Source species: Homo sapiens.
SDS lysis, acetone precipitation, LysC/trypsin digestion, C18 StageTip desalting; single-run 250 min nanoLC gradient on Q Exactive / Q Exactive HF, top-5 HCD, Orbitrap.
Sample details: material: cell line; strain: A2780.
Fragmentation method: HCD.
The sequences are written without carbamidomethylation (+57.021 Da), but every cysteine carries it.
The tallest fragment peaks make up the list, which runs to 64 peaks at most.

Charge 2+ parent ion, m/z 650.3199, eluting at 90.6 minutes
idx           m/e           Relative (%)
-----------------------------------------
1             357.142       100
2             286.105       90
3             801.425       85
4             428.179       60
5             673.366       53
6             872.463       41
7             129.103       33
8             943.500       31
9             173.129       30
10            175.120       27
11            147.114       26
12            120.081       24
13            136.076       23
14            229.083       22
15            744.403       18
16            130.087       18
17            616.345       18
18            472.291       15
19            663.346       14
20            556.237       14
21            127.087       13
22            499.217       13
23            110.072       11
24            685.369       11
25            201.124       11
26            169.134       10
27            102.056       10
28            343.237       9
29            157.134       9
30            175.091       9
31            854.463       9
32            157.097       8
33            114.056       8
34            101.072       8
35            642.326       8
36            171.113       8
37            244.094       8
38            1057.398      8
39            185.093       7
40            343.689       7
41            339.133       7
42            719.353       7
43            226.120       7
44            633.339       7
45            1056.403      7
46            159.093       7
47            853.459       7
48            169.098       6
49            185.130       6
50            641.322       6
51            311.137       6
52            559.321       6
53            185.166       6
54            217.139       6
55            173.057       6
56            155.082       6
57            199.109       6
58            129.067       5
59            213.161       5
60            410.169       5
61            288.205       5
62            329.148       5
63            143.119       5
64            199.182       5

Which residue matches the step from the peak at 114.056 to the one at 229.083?
The step is 115.027; aspartate (D) has residue mass 115.027 and matches it.

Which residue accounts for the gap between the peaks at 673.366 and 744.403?
Spacing 71.037 -> alanine (A), residue mass 71.037.

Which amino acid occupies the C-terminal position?
Arginine [R].

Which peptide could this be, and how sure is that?
(ac)-ADGAAAGAGGSPSLR (confidence 0.99)

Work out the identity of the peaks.
ion	m/z
b4	357.142
b3	286.105
y9	801.425
b5	428.179
y7	673.366
y10	872.463
y11	943.500
SL-CO internal	173.129
y1	175.120
b2	229.083
y8	744.403
y6	616.345
y4	472.291
b7	556.237
b6	499.217
SL internal	201.124
SP-CO internal	157.097
b1	114.056
GA-CO internal	101.072
DGA internal	244.094
SP internal	185.093
b4-H2O	339.133
p-H2O++	641.322
y5	559.321
DG internal	173.057
GA internal	129.067
b5-H2O	410.169
y2	288.205
a4	329.148

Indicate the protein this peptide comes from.
MAP7 domain-containing protein 3 (MAP7D3, Q8IWC1), residues 3 to 17.

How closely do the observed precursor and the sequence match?
The theoretical value, m/z 650.3180, yields a relative error of +2.9 ppm.